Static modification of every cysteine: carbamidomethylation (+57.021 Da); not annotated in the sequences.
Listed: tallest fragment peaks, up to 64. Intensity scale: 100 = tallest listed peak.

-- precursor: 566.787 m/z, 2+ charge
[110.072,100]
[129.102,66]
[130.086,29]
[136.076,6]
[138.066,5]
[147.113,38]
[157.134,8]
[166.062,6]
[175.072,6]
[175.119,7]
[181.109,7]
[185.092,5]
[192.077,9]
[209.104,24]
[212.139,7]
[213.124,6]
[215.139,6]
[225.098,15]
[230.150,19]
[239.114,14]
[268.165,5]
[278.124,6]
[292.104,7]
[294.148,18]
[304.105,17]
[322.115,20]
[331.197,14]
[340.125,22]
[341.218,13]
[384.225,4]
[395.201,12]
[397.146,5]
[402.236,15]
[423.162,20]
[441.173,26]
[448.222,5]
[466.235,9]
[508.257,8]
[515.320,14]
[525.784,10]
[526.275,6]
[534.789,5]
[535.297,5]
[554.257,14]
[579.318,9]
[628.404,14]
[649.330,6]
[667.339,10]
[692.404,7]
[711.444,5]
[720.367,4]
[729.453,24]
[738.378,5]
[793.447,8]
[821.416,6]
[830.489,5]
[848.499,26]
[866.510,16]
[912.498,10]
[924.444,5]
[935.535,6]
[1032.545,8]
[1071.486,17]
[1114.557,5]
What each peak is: Imm-H = 110.072; y1-H2O = 129.102; y1-NH3 = 130.086; y1 = 147.113; a2 = 175.072; internal TI = 215.139; internal SH = 225.098; y2-CH4SO = 230.150; internal HT = 239.114; y2 = 294.148; b3-H2O = 322.115; y3-CH4SO = 331.197; b3 = 340.125; y3 = 395.201; y4-CH4SO = 402.236; b4-H2O = 423.162; b4 = 441.173; y4-H2O = 448.222; y4 = 466.235; y5-CH4SO = 515.320; parent-CH4SO^2 = 534.789; b5 = 554.257; y5 = 579.318; y6-CH4SO = 628.404; b6-H2O = 649.330; b6 = 667.339; y6 = 692.404; b7-H2O = 720.367; y7-CH4SO = 729.453; b7 = 738.378; y7 = 793.447; b8-H2O = 821.416; y8-CH4SO = 866.510; y8-H2O = 912.498
Match: DSHTIIATM[Oxidation]K
Confidence in the match: 99%
Alternatives: nothing close
Mods: oxidation on M9 | Theoretical neutral mass: 1131.5594 Da | Explained intensity: 71%

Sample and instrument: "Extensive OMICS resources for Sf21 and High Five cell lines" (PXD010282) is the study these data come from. Species listed for the study: Spodoptera frugiperda and Trichoplusia ni. Recorded for this sample: strain: Sf21; material: cells; extract: tryptic peptides, high pH reversed-phase prefractionated; method: MaxQuant Andromeda peak list, HCD FTMS. Protease for the digest: trypsin. Peaks come from MaxQuant's processed lists, in which most multiply charged fragments are given as 1+.